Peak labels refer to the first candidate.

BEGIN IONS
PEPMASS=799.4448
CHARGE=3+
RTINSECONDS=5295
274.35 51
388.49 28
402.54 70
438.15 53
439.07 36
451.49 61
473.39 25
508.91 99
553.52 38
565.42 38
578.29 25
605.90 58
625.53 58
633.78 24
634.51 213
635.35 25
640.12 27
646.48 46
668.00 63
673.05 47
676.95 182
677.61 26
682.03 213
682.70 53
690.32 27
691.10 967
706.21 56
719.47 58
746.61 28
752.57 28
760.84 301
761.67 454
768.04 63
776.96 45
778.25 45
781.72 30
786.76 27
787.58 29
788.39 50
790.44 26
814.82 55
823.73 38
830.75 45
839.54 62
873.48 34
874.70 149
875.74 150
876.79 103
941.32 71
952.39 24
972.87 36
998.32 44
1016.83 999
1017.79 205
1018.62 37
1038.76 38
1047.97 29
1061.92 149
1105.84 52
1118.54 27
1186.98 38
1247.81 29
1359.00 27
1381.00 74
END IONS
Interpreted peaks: 402.54 [y4], 473.39 [y5 +A], 1016.83 [y10], 508.91 [y10 2+], 1186.98 [y12 +GI], 1359.00 [y14 +GD], 746.61 [b4], 1038.76 [b6 +YE], 634.51 [b9 2+ +GDG], 1381.00 [b10 +I], 691.10 [b10 2+], 998.32 [b16 2+], 1047.97 [b17 2+ +V], 682.03 [b10-H2O 2+], 1017.79 [y10 M+1]
Best candidate: IK[+304.2071]AEYEGDGIPTVFVAVAGR
ID confidence: probable
Modifications: a TMTpro tag on K2
Formula: C103[13C]7H175N25[15N]2O32
Matched intensity: 49%
Cleavages seen: 8 of 19
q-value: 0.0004
From protein: Bifunctional phosphoribosylaminoimidazole carboxylase/phosphoribosylaminoimidazole succinocarboxamide synthetase (PAICS, P22234)
Location: 312-331

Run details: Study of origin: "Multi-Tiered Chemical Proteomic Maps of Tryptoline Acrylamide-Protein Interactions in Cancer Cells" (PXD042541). The analysed material came from Homo sapiens. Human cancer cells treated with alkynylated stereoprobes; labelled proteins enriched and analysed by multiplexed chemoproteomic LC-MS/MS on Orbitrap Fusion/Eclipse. Experimental condition: strain: Ramos; material: cells. Proteins were proteolysed with trypsin. Note that fragmentation was by CID. Fragment m/z values are accurate only to about 0.5.